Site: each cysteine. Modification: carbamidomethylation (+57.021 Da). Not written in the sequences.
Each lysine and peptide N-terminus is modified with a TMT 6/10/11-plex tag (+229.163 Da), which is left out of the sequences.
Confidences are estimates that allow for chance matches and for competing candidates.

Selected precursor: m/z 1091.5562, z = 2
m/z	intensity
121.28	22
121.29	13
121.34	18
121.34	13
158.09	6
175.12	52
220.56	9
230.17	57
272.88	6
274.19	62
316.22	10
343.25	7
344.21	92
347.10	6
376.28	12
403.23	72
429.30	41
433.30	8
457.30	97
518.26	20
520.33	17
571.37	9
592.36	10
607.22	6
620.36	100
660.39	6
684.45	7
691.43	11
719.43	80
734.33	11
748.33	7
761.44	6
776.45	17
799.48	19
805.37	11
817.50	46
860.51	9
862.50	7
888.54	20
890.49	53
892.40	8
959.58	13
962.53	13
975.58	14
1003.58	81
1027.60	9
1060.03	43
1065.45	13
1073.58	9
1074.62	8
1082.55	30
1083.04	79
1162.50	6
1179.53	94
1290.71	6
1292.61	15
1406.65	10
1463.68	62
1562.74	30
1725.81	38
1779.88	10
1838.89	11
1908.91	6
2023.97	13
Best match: NIYVGNLPW(+3.99)SASEDEVR
Probability: 90%
Modified residues: oxidation to kynurenine on W9
Formula: C93[13C]4H149N24[15N]O32
Protein match: RNA-binding protein (DQK91_13565, A0A6P1ZFQ6)
Measured neutral mass: 2181.098 Da
Stretches of unproven order: P8-W9, S12-E13
Fragment matches: {"b3": 620.36, "b2": 457.30, "y10": 1179.53, "b1": 344.21, "b7": 1003.58, "b4": 719.43, "prec-17(2+)": 1083.04, "y3": 403.23, "y2": 274.19, "y13": 1463.68, "tag ion": 230.17, "b6": 890.49, "y1": 175.12, "a2": 429.30, "y15": 1725.81, "prec-18(2+)": 1082.55, "y14": 1562.74, "y4": 518.26, "b5": 776.45, "y11": 1292.61, "a7": 975.58, "y9-17": 1065.45, "y16": 1838.89, "y7": 805.37, "a4": 691.43, "y6": 734.33, "a3": 592.36, "a1": 316.22, "y12": 1406.65, "b14": 1779.88, "y8": 892.40, "a6": 862.50, "b15": 1908.91, "y1-17": 158.09, "b9": 1290.71, "y10-17": 1162.50}

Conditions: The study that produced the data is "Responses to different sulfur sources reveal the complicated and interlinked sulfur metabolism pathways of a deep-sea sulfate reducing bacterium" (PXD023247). The origin of the sample is Oceanidesulfovibrio marinus. Recorded for this sample: run type: fraction series; strain: CS1; material: cells. Protease: trypsin. Fragment spectra were generated by HCD and measured on Q Exactive Plus.